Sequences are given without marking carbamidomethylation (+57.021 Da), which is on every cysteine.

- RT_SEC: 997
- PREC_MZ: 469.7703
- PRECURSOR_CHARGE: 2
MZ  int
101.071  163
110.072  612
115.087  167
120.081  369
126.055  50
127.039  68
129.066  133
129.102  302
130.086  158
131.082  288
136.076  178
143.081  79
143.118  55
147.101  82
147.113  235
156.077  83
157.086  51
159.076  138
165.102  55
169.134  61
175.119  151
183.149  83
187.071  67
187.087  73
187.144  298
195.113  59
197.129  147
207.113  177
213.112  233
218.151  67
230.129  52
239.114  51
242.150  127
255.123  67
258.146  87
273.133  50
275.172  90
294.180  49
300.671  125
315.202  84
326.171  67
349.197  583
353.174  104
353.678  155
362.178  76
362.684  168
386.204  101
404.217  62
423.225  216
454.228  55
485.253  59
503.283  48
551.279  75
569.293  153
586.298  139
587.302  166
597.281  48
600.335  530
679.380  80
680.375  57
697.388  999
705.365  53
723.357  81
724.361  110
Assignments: {"y1+ +K": 147.11, "y2+ +Q": 275.17, "y3+ +E": 404.22, "y4+ +V": 503.28, "y5+ +P": 600.34, "y5++": 300.67, "y6+ +P": 697.39, "y6++": 349.20, "b2+ +GA": 129.07, "b3+ +L": 242.15, "y1-H2O+": 129.10, "y1-NH3+": 130.09, "y2-NH3+": 258.15, "y3-H2O+": 386.20, "y6-H2O+": 679.38, "a2+": 101.07, "internal PPV": 294.18, "internal PVE": 326.17, "internal PPVE": 423.23, "internal PVEQ": 454.23, "internal PPVEQ": 551.28}
Candidate: GALPPVEQK
Probability correct: 99%
Alternatives: n/a
Molecular formula: C42H71N11O13 | Monoisotopic mass: 937.5233 Da | Mass error: +2.9 ppm | Bond coverage: 7 of 8 | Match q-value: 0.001 | Order taken from the database: G1-A2

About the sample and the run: Taxonomy: Chlamydomonas reinhardtii. Experimental condition: strain: 21gr (CC-1690, mt+); genotype: wild type; material: cilia. The sample was digested using trypsin. Fragmentation: HCD; instrument: Q Exactive HF.